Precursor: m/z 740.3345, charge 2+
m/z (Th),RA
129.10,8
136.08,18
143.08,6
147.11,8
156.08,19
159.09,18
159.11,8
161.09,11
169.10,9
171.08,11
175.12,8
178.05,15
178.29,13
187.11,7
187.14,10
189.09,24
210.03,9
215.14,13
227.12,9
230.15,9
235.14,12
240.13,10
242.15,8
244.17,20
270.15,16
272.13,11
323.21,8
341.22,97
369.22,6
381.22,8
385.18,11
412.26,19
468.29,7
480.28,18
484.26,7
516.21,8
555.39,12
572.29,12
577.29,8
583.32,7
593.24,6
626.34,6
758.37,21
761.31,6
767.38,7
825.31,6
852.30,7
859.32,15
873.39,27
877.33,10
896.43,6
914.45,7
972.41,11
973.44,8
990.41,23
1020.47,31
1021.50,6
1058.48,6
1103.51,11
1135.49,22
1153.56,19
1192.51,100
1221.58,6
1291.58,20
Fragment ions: 129.10 -> y1-H2O; 147.11 -> y1; 159.09 -> imm W; 159.11 -> internal-SV-CO; 161.09 -> a2; 169.10 -> internal-AP; 171.08 -> b2-H2O; 187.11 -> internal-SV; 189.09 -> b2; 244.17 -> y2; 270.15 -> b3-H2O; 272.13 -> internal-VGD; 323.21 -> y3-H2O; 341.22 -> y3; 412.26 -> y4; 572.29 -> y5; 758.37 -> y6; 873.39 -> y7; 1020.47 -> y8; 1135.49 -> y9; 1192.51 -> y10; 1291.58 -> y11
Suggested sequence: TSVGDFDWC[Carbamidomethyl]APPK 0.99
Modified residues: carbamidomethylation on C9; Elemental formula: C66H94N16O21S; Calculated monoisotopic mass: 1478.6500 Da; Precursor error: +3.0 ppm; Cleavages seen: 11 of 12; Protein: Structural maintenance of chromosomes flexible hinge domain-containing protein 1 (Smchd1, Q6P5D8); Residues the ladder does not order: T1-S2

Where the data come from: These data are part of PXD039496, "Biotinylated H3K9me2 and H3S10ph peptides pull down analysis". Species of origin: Mus musculus. Experimental condition: strain: EGFP-SSC cell line; material: spermatogonial stem cell lysate; treatment: H3S10ph peptide bait; time: 48 h differentiation co-culture; extract: biotin-streptavidin peptide pull-down, on-bead digest. Proteins were cut into peptides with trypsin. Measurements were performed with Orbitrap Fusion Lumos as the instrument. The peak lists were processed by MaxQuant, which moves fragments of known charge to their 1+ m/z.